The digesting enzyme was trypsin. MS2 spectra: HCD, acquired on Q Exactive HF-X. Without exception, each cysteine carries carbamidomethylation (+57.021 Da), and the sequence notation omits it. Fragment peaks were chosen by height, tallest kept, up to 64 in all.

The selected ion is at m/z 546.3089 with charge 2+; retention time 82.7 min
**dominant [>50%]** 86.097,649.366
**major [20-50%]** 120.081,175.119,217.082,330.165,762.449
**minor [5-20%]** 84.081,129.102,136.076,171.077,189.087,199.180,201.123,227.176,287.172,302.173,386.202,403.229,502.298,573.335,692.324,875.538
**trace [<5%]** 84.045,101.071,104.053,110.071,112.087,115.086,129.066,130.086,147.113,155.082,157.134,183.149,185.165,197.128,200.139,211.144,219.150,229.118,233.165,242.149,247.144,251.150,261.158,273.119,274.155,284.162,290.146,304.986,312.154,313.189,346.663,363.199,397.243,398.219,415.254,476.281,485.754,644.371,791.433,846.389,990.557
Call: TDLIFVLDR
Match confidence: near certain
Modified residues: none | Share of listed intensity explained: 74% | Cleavages seen: 8 of 8 | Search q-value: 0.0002 | Precursor neutral mass: 1090.603 Da
Peak labels:
| m/z | ion |
|---|---|
| 86.097 | immonium L/I |
| 112.087 | immonium R-NH3 |
| 120.081 | immonium F |
| 175.119 | y1+ |
| 189.087 | a2+ |
| 199.180 | LI-CO internal |
| 201.123 | DL-CO internal |
| 217.082 | b2+ |
| 219.150 | FV-CO internal |
| 227.176 | LI internal |
| 229.118 | DL internal |
| 233.165 | IF-CO internal |
| 247.144 | FV internal |
| 261.158 | IF internal |
| 273.119 | y2-NH3+ |
| 290.146 | y2+ |
| 302.173 | a3+ |
| 312.154 | b3-H2O+ |
| 330.165 | b3+ |
| 386.202 | y3-NH3+ |
| 403.229 | y3+ |
| 502.298 | y4+ |
| 649.366 | y5+ |
| 762.449 | y6+ |
| 875.538 | y7+ |
| 990.557 | y8+ |